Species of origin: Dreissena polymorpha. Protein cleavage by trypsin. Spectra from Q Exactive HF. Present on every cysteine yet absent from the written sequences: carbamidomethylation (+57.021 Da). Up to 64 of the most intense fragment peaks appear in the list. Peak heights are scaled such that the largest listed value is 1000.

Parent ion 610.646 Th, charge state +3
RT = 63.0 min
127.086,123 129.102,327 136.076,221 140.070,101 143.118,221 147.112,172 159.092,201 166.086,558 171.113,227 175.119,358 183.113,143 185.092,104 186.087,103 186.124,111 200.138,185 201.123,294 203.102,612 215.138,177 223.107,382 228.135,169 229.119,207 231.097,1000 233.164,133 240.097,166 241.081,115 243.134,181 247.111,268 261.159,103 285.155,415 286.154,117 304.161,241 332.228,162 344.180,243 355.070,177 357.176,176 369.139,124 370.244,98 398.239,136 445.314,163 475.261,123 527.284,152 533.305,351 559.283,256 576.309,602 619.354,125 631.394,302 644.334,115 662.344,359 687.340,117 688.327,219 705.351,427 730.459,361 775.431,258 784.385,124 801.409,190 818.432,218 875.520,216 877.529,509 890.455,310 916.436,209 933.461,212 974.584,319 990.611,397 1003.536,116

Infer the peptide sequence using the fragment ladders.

At charge 3+, a precursor m/z of 610.646 gives a neutral mass of 1828.916 Da.

y ladder as read from the C-terminus, with water plus a proton (19.018) as the base:
y1 175.119: +156.101 = R
y2 304.161: +129.042 = E
y3 475.261: +171.100 = K(+43.01)
y4 576.309: +101.048 = T
y5 705.351: +129.042 = E
y6 818.432: +113.081 = L/I
y7 933.461: +115.029 = D
Gap from the last y ion to MH+: 896.46 = a gap that this step does not resolve

b series, reading in from the N-terminus, initial value a proton (1.007):
b2 171.113: +170.106 = a gap that could be A + V, or G + L/I
b3 285.155: +114.042 = N
b4 398.239: +113.084 = L/I
b5 527.284: +129.045 = E
b7 784.385: +257.101 = a gap that could be A + W, or C(+57.02) + P, or E + Q

Given the precursor mass, the b ion at 784.385 and the y ion at 933.461 break bonds that are 113.08 apart: L/I

These singly charged ions give only part of the sequence: [170.106]NLE[257.101]LDLETK(carb)ER. Leu and Ile weigh the same, so both are written L.

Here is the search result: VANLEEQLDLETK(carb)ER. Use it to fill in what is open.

- VA: calculated 170.106, observed 170.106
- EQ: calculated 257.101, observed 257.101
Whole peptide: calculated 1828.917 Da, measured 1828.916.

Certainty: very likely
Assigned peaks: y1 = 175.12, y2 = 304.16, y3 = 475.26, y4 = 576.31, y5 = 705.35, y6 = 818.43, y7 = 933.46, b2 = 171.11, b3 = 285.16, b4 = 398.24, b5 = 527.28, b7 = 784.39, y2-H2O = 286.15, y4-NH3 = 559.28, y5-H2O = 687.34, y5-NH3 = 688.33, y6-NH3 = 801.41, y7-NH3 = 916.44, a2 = 143.12, a4 = 370.24, int. LET = 344.18, int. NLE = 357.18